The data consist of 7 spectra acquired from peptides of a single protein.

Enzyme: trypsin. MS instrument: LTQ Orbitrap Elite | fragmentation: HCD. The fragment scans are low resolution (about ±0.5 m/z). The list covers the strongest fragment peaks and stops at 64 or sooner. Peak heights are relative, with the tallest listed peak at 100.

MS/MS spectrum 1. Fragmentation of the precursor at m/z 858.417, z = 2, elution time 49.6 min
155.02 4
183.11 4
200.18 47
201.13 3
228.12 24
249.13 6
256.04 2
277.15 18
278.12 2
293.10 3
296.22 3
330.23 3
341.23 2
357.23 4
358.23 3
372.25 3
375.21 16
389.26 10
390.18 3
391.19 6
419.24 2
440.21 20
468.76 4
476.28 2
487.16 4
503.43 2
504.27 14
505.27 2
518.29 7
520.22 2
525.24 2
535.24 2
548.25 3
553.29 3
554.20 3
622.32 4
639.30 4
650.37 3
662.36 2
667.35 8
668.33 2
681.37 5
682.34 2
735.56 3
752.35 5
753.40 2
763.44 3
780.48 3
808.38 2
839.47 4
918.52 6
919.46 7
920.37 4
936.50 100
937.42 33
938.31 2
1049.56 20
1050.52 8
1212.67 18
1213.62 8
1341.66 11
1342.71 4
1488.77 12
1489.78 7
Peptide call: NIFEYLPSAYENGAK
Estimated confidence: 0.99
Interpreted peaks:
155.02 4 n/a
183.11 4 n/a
200.18 47 a2
201.13 3 n/a
228.12 24 b2
249.13 6 n/a
256.04 2 n/a
277.15 18 n/a
278.12 2 n/a
293.10 3 n/a
296.22 3 n/a
330.23 3 n/a
341.23 2 n/a
357.23 4 b3-H2O
358.23 3 n/a
372.25 3 y4-NH3
375.21 16 b3
389.26 10 y4
390.18 3 y4 iso1
391.19 6 n/a
419.24 2 n/a
440.21 20 n/a
468.76 4 y9^2
476.28 2 a4
487.16 4 b4-NH3
503.43 2 n/a
504.27 14 b4
505.27 2 b4 iso1
518.29 7 y5
520.22 2 n/a
525.24 2 n/a
535.24 2 n/a
548.25 3 n/a
553.29 3 n/a
554.20 3 n/a
622.32 4 n/a
639.30 4 a5
650.37 3 b5-NH3
662.36 2 n/a
667.35 8 b5
668.33 2 b5 iso1
681.37 5 y6
682.34 2 y6 iso1
735.56 3 n/a
752.35 5 n/a
753.40 2 n/a
763.44 3 b6-NH3
780.48 3 b6
808.38 2 n/a
839.47 4 y8
918.52 6 y9-H2O
919.46 7 y9-NH3
920.37 4 y9-NH3 iso1
936.50 100 y9
937.42 33 y9 iso1
938.31 2 n/a
1049.56 20 y10
1050.52 8 y10 iso1
1212.67 18 y11
1213.62 8 y11 iso1
1341.66 11 y12
1342.71 4 y12 iso1
1488.77 12 y13
1489.78 7 y13 iso1

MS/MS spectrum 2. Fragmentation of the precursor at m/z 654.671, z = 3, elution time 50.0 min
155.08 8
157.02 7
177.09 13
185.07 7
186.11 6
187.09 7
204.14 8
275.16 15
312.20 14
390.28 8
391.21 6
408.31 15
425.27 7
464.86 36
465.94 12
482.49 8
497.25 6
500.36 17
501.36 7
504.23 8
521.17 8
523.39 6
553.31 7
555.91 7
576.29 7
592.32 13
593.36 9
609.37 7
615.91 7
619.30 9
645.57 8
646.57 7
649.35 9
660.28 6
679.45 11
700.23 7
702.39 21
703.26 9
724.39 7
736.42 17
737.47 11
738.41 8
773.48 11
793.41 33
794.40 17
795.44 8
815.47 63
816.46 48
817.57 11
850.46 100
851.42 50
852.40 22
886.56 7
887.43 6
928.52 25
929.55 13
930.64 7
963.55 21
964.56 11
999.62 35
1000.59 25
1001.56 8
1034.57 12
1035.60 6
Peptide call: DFKPDVIIAIGGGSAMDAGK
Estimated confidence: 0.99
Interpreted peaks:
155.08 8 n/a
157.02 7 n/a
177.09 13 n/a
185.07 7 n/a
186.11 6 n/a
187.09 7 n/a
204.14 8 y2
275.16 15 y3
312.20 14 n/a
390.28 8 y4
391.21 6 n/a
408.31 15 b7^2
425.27 7 n/a
464.86 36 b8^2
465.94 12 n/a
482.49 8 y11^2
497.25 6 n/a
500.36 17 b9^2
501.36 7 n/a
504.23 8 y5-NH3
521.17 8 y5
523.39 6 n/a
553.31 7 n/a
555.91 7 n/a
576.29 7 n/a
592.32 13 y6
593.36 9 n/a
609.37 7 n/a
615.91 7 n/a
619.30 9 n/a
645.57 8 n/a
646.57 7 n/a
649.35 9 n/a
660.28 6 n/a
679.45 11 y7
700.23 7 n/a
702.39 21 b6
703.26 9 b6 iso1
724.39 7 n/a
736.42 17 y8
737.47 11 n/a
738.41 8 n/a
773.48 11 n/a
793.41 33 y9
794.40 17 y9 iso1
795.44 8 n/a
815.47 63 b7
816.46 48 n/a
817.57 11 n/a
850.46 100 y10
851.42 50 y10 iso1
852.40 22 n/a
886.56 7 n/a
887.43 6 n/a
928.52 25 b8
929.55 13 b8 iso1
930.64 7 n/a
963.55 21 y11
964.56 11 y11 iso1
999.62 35 b9
1000.59 25 b9 iso1
1001.56 8 n/a
1034.57 12 y12
1035.60 6 y12 iso1

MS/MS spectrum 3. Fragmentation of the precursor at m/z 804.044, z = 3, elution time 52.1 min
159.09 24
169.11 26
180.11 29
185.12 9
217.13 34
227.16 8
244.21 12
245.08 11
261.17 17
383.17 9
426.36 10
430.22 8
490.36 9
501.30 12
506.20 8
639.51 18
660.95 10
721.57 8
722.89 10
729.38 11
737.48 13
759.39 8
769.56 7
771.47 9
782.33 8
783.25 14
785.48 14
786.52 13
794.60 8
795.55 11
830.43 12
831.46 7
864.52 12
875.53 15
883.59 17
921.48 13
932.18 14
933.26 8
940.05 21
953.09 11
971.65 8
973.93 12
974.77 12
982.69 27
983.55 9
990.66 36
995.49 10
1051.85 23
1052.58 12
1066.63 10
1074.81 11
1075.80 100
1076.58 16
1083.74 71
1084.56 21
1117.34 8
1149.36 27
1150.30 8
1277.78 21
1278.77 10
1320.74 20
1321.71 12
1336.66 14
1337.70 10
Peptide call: IM[Oxidation]WTLYEHPEVDFQDLAMR
Estimated confidence: 0.90
Competing matches: IMWTLYEHPEVDFQDLAM[Oxidation]R (0.05)
The doubt is over which residue is modified.
Interpreted peaks for the leading candidate:
159.09 24 immonium W
169.11 26 n/a
180.11 29 n/a
185.12 9 n/a
217.13 34 n/a
227.16 8 n/a
244.21 12 n/a
245.08 11 n/a
261.17 17 b2
383.17 9 n/a
426.36 10 n/a
430.22 8 b3-NH3
490.36 9 y4
501.30 12 n/a
506.20 8 n/a
639.51 18 n/a
660.95 10 y11^2
721.57 8 n/a
722.89 10 n/a
729.38 11 y12^2
737.48 13 n/a
759.39 8 n/a
769.56 7 n/a
771.47 9 n/a
782.33 8 n/a
783.25 14 n/a
785.48 14 n/a
786.52 13 n/a
794.60 8 n/a
795.55 11 n/a
830.43 12 b13-H2O^2
831.46 7 n/a
864.52 12 n/a
875.53 15 y14^2
883.59 17 n/a
921.48 13 n/a
932.18 14 y15^2
933.26 8 n/a
940.05 21 n/a
953.09 11 n/a
971.65 8 n/a
973.93 12 n/a
974.77 12 n/a
982.69 27 y16^2
983.55 9 n/a
990.66 36 n/a
995.49 10 y8
1051.85 23 n/a
1052.58 12 n/a
1066.63 10 n/a
1074.81 11 n/a
1075.80 100 y17^2
1076.58 16 n/a
1083.74 71 n/a
1084.56 21 n/a
1117.34 8 n/a
1149.36 27 y18^2
1150.30 8 n/a
1277.78 21 n/a
1278.77 10 n/a
1320.74 20 y11
1321.71 12 y11 iso1
1336.66 14 n/a
1337.70 10 n/a

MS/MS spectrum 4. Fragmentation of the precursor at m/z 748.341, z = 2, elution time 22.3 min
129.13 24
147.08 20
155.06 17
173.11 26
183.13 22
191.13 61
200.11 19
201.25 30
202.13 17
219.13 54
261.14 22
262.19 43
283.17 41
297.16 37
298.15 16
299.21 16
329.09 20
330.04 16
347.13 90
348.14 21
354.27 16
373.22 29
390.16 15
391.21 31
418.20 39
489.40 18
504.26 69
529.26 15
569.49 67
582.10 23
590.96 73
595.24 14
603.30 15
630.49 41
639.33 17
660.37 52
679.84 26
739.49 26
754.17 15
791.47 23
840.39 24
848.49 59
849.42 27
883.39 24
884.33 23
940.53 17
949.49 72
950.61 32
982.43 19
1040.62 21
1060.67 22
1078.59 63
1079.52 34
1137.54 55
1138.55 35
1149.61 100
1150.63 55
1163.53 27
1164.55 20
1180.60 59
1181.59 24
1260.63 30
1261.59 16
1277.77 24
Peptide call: M[Oxidation]AQAETGMGVIEDK
Estimated confidence: 0.99
Interpreted peaks:
129.13 24 y1-H2O
147.08 20 y1
155.06 17 n/a
173.11 26 n/a
183.13 22 n/a
191.13 61 a2
200.11 19 n/a
201.25 30 n/a
202.13 17 n/a
219.13 54 b2
261.14 22 n/a
262.19 43 y2
283.17 41 n/a
297.16 37 n/a
298.15 16 n/a
299.21 16 n/a
329.09 20 b3-H2O
330.04 16 n/a
347.13 90 b3
348.14 21 n/a
354.27 16 n/a
373.22 29 y3-H2O
390.16 15 a4
391.21 31 y3
418.20 39 b4
489.40 18 n/a
504.26 69 y4
529.26 15 b5-H2O
569.49 67 n/a
582.10 23 n/a
590.96 73 n/a
595.24 14 n/a
603.30 15 y5
630.49 41 n/a
639.33 17 y12^2
660.37 52 y6
679.84 26 n/a
739.49 26 prec-H2O^2
754.17 15 n/a
791.47 23 y7
840.39 24 n/a
848.49 59 y8
849.42 27 y8 iso1
883.39 24 n/a
884.33 23 n/a
940.53 17 n/a
949.49 72 y9
950.61 32 y9 iso1
982.43 19 n/a
1040.62 21 n/a
1060.67 22 n/a
1078.59 63 y10
1079.52 34 y10 iso1
1137.54 55 n/a
1138.55 35 n/a
1149.61 100 y11
1150.63 55 y11 iso1
1163.53 27 n/a
1164.55 20 n/a
1180.60 59 n/a
1181.59 24 n/a
1260.63 30 y12-NH3
1261.59 16 y12-NH3 iso1
1277.77 24 y12

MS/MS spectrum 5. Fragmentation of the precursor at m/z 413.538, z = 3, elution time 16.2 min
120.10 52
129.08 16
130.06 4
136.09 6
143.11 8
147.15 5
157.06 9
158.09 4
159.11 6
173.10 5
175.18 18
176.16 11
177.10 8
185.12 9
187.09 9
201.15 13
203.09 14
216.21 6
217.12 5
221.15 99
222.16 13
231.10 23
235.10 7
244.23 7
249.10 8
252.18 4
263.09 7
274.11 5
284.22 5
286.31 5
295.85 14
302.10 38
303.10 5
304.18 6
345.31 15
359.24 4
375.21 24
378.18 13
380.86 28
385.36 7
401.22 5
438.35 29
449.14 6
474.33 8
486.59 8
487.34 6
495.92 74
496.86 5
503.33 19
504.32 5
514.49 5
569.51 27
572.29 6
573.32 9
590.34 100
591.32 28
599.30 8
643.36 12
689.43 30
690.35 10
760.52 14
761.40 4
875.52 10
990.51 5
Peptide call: TFDDAVSKAER
Estimated confidence: 0.99
Interpreted peaks:
120.10 52 immonium F
129.08 16 n/a
130.06 4 n/a
136.09 6 n/a
143.11 8 n/a
147.15 5 n/a
157.06 9 y1-H2O
158.09 4 n/a
159.11 6 n/a
173.10 5 n/a
175.18 18 y1
176.16 11 n/a
177.10 8 n/a
185.12 9 n/a
187.09 9 n/a
201.15 13 n/a
203.09 14 n/a
216.21 6 n/a
217.12 5 n/a
221.15 99 a2
222.16 13 n/a
231.10 23 b2-H2O
235.10 7 n/a
244.23 7 n/a
249.10 8 b2
252.18 4 y4^2
263.09 7 n/a
274.11 5 n/a
284.22 5 n/a
286.31 5 n/a
295.85 14 y5^2
302.10 38 n/a
303.10 5 n/a
304.18 6 y2
345.31 15 y6^2
359.24 4 n/a
375.21 24 y3
378.18 13 n/a
380.86 28 y7^2
385.36 7 n/a
401.22 5 n/a
438.35 29 y8^2
449.14 6 n/a
474.33 8 n/a
486.59 8 n/a
487.34 6 n/a
495.92 74 y9^2
496.86 5 n/a
503.33 19 y4
504.32 5 y4 iso1
514.49 5 n/a
569.51 27 y10^2
572.29 6 n/a
573.32 9 y5-NH3
590.34 100 y5
591.32 28 y5 iso1
599.30 8 n/a
643.36 12 n/a
689.43 30 y6
690.35 10 y6 iso1
760.52 14 y7
761.40 4 y7 iso1
875.52 10 y8
990.51 5 y9

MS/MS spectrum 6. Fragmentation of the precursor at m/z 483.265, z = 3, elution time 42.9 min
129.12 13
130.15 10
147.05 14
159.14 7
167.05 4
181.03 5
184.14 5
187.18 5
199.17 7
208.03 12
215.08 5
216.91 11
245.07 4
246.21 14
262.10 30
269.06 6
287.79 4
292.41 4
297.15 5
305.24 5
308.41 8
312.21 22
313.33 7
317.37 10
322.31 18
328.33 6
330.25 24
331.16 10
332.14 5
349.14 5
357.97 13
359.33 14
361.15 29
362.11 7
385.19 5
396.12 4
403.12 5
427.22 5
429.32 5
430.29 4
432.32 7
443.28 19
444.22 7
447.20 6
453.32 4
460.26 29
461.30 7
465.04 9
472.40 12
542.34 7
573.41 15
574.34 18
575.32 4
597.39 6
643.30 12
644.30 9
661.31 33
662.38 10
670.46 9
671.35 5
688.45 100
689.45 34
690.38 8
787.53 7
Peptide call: NM[Oxidation]VVNSVDTLLVK
Estimated confidence: 0.99
Interpreted peaks:
129.12 13 y1-H2O
130.15 10 n/a
147.05 14 y1
159.14 7 n/a
167.05 4 n/a
181.03 5 n/a
184.14 5 n/a
187.18 5 n/a
199.17 7 n/a
208.03 12 n/a
215.08 5 n/a
216.91 11 n/a
245.07 4 b2-NH3
246.21 14 y2
262.10 30 b2
269.06 6 n/a
287.79 4 n/a
292.41 4 n/a
297.15 5 n/a
305.24 5 n/a
308.41 8 n/a
312.21 22 n/a
313.33 7 n/a
317.37 10 n/a
322.31 18 b6-H2O^2
328.33 6 n/a
330.25 24 n/a
331.16 10 n/a
332.14 5 n/a
349.14 5 n/a
357.97 13 n/a
359.33 14 y3
361.15 29 b3
362.11 7 b3 iso1
385.19 5 n/a
396.12 4 n/a
403.12 5 n/a
427.22 5 n/a
429.32 5 n/a
430.29 4 n/a
432.32 7 n/a
443.28 19 b4-NH3
444.22 7 b4-NH3 iso1
447.20 6 n/a
453.32 4 n/a
460.26 29 b4
461.30 7 b4 iso1
465.04 9 n/a
472.40 12 y4
542.34 7 n/a
573.41 15 y5
574.34 18 b5
575.32 4 b5 iso1
597.39 6 n/a
643.30 12 b6-H2O
644.30 9 n/a
661.31 33 b6
662.38 10 b6 iso1
670.46 9 y6-H2O
671.35 5 n/a
688.45 100 y6
689.45 34 y6 iso1
690.38 8 n/a
787.53 7 y7

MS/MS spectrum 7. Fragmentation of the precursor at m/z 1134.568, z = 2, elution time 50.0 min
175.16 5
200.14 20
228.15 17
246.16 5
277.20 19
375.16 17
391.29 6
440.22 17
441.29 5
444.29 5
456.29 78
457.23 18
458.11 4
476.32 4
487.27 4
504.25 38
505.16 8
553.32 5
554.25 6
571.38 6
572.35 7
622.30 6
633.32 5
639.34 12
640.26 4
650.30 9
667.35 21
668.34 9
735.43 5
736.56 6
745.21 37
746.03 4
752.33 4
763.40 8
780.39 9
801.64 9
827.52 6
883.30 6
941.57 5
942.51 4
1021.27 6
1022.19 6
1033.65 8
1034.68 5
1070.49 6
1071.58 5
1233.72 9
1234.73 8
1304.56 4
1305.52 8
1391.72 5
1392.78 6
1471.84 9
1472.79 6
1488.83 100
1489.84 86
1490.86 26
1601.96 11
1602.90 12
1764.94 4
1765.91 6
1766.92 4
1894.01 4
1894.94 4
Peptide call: NIFEYLPSAYENGAKDPIAR
Estimated confidence: 0.99
Interpreted peaks:
175.16 5 y1
200.14 20 a2
228.15 17 b2
246.16 5 y2
277.20 19 n/a
375.16 17 b3
391.29 6 n/a
440.22 17 n/a
441.29 5 n/a
444.29 5 n/a
456.29 78 y4
457.23 18 y4 iso1
458.11 4 n/a
476.32 4 a4
487.27 4 b4-NH3
504.25 38 b4
505.16 8 b4 iso1
553.32 5 y5-H2O
554.25 6 y5-NH3
571.38 6 y5
572.35 7 n/a
622.30 6 n/a
633.32 5 n/a
639.34 12 a5
640.26 4 n/a
650.30 9 b5-NH3
667.35 21 b5
668.34 9 b5 iso1
735.43 5 n/a
736.56 6 n/a
745.21 37 y14^2
746.03 4 n/a
752.33 4 n/a
763.40 8 b6-NH3
780.39 9 b6
801.64 9 y15^2
827.52 6 y8
883.30 6 n/a
941.57 5 y9
942.51 4 n/a
1021.27 6 y18^2
1022.19 6 n/a
1033.65 8 n/a
1034.68 5 n/a
1070.49 6 y10
1071.58 5 y10 iso1
1233.72 9 y11
1234.73 8 y11 iso1
1304.56 4 y12
1305.52 8 n/a
1391.72 5 y13
1392.78 6 n/a
1471.84 9 n/a
1472.79 6 n/a
1488.83 100 y14
1489.84 86 y14 iso1
1490.86 26 n/a
1601.96 11 y15
1602.90 12 y15 iso1
1764.94 4 y16
1765.91 6 n/a
1766.92 4 n/a
1894.01 4 y17
1894.94 4 y17 iso1

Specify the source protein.
Aldehyde-alcohol dehydrogenase (Ccel_3198, B8I0G2, Ruminiclostridium cellulolyticum).

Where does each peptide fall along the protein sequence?
NMVVNSVDTLLVK (5-17), MAQAETGMGVIEDK (57-70), TFDDAVSKAER (351-361), DFKPDVIIAIGGGSAMDAGK (538-557), IMWTLYEHPEVDFQDLAMR (558-576), NIFEYLPSAYENGAK (685-699), NIFEYLPSAYENGAKDPIAR (685-704).

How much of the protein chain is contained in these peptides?
97 of 867 residues covered (11%).